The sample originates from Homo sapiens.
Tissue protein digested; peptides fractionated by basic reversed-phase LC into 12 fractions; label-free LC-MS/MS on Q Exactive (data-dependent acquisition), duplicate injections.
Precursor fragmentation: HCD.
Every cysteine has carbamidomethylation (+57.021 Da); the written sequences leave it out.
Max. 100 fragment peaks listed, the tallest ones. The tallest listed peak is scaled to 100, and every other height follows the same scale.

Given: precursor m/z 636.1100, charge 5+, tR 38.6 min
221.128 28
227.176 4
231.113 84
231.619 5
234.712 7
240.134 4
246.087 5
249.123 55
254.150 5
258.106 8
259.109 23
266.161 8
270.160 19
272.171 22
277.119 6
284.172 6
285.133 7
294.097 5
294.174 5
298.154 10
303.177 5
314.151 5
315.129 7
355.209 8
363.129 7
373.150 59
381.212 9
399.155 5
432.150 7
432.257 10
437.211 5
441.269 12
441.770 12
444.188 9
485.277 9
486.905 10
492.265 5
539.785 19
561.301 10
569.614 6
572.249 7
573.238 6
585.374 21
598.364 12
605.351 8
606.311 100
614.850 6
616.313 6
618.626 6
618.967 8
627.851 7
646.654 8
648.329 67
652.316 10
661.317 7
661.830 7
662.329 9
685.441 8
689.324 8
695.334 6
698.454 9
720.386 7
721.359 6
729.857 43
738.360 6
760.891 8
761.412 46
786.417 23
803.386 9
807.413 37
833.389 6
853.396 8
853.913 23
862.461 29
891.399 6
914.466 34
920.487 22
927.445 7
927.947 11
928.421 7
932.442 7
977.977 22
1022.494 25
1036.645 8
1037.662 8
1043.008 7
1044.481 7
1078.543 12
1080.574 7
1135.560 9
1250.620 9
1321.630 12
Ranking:
- [Carbamyl]-TYVPKEFNAETFTFHADICTLSEKER: 0.90
Modified residues: carbamylation on the N-terminus
Precursor error: +6.8 ppm
Bonds covered: 15 of 25
Stretches of unproven order: T1-N8, I18-C19, K24-R26
Marked peaks:
648.329 y5
761.412 y6
729.857 y12 2+
862.461 y7
1022.494 b8
853.913 y14 2+
977.977 y16 2+
1321.630 y11
927.947 y15 2+ isotope
652.316 y16 3+
432.257 y3
486.905 y12 3+
561.301 y4
1250.620 y10
803.386 y13 2+
381.212 y6 2+
1135.560 y9
928.421 b15 2+
315.129 internal-NAE
661.317 y11 2+
927.445 y15 2+
616.313 internal-PKEFN
695.334 y17 3+
569.614 y14 3+
618.626 y15 3+
437.211 internal-HADI